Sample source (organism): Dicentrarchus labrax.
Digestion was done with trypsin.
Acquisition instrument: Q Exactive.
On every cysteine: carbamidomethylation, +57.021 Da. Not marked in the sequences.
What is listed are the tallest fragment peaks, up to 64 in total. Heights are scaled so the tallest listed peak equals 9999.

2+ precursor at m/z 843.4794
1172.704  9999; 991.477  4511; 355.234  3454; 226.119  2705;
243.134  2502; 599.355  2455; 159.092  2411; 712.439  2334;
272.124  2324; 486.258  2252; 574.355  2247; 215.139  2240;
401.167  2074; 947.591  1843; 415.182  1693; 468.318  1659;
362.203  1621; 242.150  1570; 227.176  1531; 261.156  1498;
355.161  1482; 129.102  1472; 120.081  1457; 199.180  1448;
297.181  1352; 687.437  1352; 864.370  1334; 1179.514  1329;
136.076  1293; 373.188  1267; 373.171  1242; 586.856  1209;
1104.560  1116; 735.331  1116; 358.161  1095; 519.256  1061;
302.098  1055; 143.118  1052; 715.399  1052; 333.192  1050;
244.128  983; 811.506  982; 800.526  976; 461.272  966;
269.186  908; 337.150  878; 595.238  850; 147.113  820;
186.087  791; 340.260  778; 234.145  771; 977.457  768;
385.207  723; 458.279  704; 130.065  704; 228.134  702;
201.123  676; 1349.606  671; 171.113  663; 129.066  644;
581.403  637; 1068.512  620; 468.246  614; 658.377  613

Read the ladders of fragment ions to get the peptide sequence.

The precursor m/z of 843.4794 at charge 2+ translates to a neutral mass of 1684.944 Da.

From the C-terminus, the y series, with water plus one proton (19.018) as its origin:
y1 147.113: +128.095 = K
y 261.156: +114.043 = possibly N, or G + G
y 362.203: +101.047 = T
y 461.272: +99.069 = V
y 574.355: +113.083 = L/I
y 687.437: +113.082 = L/I
y 800.526: +113.089 = L/I
y 947.591: +147.065 = F
y 1172.704: +225.113 = possibly P + Q (order not shown)
How far from the last y ion to MH+? 513.25 = a gap, not read here

In the b series, reading runs from the N-terminus and begins at a proton (1.007):
b2 243.134: +242.127 = possibly E + L/I, or K + N (order not shown)
b3 358.161: +115.027 = D
b4 415.182: +57.021 = G

Given the precursor mass, the b ion at 415.182 and the y ion at 1172.704 break bonds that are 99.07 apart: V

From these steps alone: [gap 242.127]DGV[gap 225.113]FLLLVT[gap 114.043]K. L = Leu or Ile.

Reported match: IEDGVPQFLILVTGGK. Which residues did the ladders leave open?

IE accounts for the 242.127 gap (calc. 242.127).
PQ accounts for the 225.113 gap (calc. 225.111).
GG accounts for the 114.043 gap (calc. 114.043).
Calculated mass 1684.940 Da; observed 1684.944 Da.

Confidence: confident, 99%
Labelled peaks: 120.08 imm. F; 129.10 y1-H2O; 147.11 y1; 215.14 a2; 243.13 b2; 244.13 y3-NH3; 261.16 y3; 272.12 int. DGV; 302.10 int. EDG; 340.26 int. LIL; 358.16 b3; 362.20 y4; 373.19 int. PQF; 401.17 int. EDGV; 415.18 b4; 461.27 y5; 574.36 y6; 586.86 y11 2+; 599.36 int. PQFLI; 687.44 y7; 712.44 int. PQFLIL; 800.53 y8; 947.59 y9; 1172.70 y11